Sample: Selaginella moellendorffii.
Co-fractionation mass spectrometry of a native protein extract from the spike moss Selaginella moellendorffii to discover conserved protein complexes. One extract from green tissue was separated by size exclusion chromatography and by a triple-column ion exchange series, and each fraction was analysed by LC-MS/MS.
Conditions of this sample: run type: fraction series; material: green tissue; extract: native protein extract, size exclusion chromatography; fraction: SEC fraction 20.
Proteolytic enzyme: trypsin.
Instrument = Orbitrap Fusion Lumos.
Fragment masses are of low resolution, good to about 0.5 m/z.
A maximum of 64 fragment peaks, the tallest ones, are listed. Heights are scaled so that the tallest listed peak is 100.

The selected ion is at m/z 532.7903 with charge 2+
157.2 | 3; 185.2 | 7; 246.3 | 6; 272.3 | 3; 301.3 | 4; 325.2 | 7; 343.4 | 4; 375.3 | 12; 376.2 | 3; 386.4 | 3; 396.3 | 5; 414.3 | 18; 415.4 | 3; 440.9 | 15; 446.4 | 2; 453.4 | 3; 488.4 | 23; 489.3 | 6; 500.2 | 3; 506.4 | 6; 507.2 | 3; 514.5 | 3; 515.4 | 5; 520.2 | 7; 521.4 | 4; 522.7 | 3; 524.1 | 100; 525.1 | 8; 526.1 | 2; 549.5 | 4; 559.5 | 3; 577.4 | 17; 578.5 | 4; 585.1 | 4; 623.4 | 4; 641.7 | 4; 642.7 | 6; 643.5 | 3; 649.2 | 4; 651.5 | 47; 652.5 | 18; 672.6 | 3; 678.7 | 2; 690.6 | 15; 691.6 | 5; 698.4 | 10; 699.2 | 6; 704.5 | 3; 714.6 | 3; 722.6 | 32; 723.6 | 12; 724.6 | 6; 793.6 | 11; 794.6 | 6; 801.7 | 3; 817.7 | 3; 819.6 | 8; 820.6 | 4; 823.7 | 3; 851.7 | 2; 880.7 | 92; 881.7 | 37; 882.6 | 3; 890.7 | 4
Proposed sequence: AISAAYIEAR [99%]
Molecular formula: C47H77N13O15
Calculated monoisotopic mass: 1063.5662 Da
Mass error: -0.2 ppm
Intensity explained: 81%
Cleavages seen: 8 of 9
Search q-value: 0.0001
Residues the ladder does not order: A1-I2
Peak assignments: 185.2 (b2), 246.3 (y2), 272.3 (b3), 325.2 (b4-H2O), 343.4 (b4), 375.3 (y3), 376.2 (y3 13C), 386.4 (a5), 396.3 (b5-H2O), 414.3 (b5), 415.4 (b5 13C), 440.9 (y8++), 488.4 (y4), 489.3 (y4 13C), 524.1 (parent-H2O++), 559.5 (b6-H2O), 577.4 (b6), 578.5 (b6 13C), 651.5 (y5), 652.5 (y5 13C), 672.6 (b7-H2O), 690.6 (b7), 691.6 (b7 13C), 704.5 (y6-H2O), 722.6 (y6), 723.6 (y6 13C), 793.6 (y7), 794.6 (y7 13C), 819.6 (b8), 820.6 (b8 13C), 880.7 (y8), 881.7 (y8 13C), 890.7 (b9)